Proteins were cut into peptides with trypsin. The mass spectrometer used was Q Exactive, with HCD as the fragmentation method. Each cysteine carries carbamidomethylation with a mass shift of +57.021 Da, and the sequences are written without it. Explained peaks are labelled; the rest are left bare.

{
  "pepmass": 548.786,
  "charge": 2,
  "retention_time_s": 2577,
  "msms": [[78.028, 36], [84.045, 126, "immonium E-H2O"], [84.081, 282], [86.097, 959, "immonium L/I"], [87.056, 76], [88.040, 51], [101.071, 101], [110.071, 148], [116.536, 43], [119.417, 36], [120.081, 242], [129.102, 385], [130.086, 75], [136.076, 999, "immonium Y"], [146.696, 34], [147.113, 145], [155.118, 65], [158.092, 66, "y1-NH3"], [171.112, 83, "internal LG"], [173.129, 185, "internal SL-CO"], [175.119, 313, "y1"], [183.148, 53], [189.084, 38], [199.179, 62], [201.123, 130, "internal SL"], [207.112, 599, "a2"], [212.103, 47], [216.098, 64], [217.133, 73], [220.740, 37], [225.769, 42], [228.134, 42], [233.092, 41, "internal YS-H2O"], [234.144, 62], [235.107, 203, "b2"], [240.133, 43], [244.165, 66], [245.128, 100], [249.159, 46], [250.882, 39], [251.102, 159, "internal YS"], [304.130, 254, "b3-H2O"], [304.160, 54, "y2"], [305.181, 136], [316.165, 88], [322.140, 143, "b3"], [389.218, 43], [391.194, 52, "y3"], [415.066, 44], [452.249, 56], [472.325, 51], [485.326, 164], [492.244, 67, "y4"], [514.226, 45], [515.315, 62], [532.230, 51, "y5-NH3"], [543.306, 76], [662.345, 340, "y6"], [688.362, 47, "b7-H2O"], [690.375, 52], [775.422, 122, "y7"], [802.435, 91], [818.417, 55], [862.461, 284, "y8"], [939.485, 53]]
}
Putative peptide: AYSLLGTSER (99%)
Modifications: none | Formula: C47H77N13O17 | Bond coverage: 7 of 9 | Neutral mass: 1095.557 Da | Residues the ladder does not order: A1-Y2, L5-G6